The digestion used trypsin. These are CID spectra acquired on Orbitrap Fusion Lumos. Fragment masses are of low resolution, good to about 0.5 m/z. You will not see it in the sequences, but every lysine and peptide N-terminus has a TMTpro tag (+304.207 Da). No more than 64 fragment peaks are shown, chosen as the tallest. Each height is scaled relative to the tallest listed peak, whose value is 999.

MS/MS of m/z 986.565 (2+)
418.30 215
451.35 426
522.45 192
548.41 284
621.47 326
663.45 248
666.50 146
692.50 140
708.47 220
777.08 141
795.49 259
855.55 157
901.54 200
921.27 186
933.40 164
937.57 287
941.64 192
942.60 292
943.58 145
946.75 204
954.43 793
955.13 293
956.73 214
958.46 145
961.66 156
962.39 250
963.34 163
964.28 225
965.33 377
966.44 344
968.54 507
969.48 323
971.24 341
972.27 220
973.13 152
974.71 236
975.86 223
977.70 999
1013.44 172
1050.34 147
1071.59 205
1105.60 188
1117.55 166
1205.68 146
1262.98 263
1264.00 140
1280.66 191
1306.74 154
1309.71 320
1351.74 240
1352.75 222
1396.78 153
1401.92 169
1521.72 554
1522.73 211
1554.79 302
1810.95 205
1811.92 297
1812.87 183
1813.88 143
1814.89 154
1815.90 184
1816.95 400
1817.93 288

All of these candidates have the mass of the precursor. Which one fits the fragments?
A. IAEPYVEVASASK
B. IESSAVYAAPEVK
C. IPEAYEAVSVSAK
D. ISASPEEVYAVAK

(D)

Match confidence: high
Identified fragments: b1 (418.30); y1 (451.35); y2 (522.45); a3 (548.41); y3 (621.47); b4 (663.45); y4 (692.50); y5 (855.55); y6-NH3 (937.57); y6 (954.43); precursor-H2O²⁺ (977.70); b8 (1117.55); b9 (1280.66); y9 (1309.71); b10 (1351.74); b10+i (1352.75); y10 (1396.78); b12 (1521.72); b12+i (1522.73); y12 (1554.79)